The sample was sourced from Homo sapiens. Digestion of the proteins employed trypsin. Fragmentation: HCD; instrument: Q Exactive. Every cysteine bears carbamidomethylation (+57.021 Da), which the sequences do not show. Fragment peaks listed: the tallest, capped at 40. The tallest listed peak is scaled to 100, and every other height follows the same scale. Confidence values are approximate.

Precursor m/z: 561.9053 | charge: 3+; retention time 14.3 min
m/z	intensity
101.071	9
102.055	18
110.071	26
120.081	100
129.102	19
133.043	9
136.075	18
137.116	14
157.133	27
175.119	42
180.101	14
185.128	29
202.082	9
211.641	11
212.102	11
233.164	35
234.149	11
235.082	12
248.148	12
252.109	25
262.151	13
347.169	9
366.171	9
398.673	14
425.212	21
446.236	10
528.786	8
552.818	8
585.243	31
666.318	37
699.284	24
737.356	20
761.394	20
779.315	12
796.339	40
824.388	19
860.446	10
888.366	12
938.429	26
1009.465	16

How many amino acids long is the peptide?
Residues: 13.

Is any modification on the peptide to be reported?
None to report.

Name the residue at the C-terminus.
Arginine, symbol R.

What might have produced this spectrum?
1) FINHSCEPNCYSR	99%

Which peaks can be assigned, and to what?
102.06 is imm. E; 110.07 is imm. H; 120.08 is imm. F; 133.04 is imm. C(cam); 136.08 is imm. Y; 175.12 is y1; 212.10 is PN internal; 233.16 is a2; 252.11 is NH internal; 262.15 is y2; 398.67 is y6²⁺; 425.21 is y3; 585.24 is y4; 699.28 is y5; 779.32 is y6-NH3; 796.34 is y6; 888.37 is b7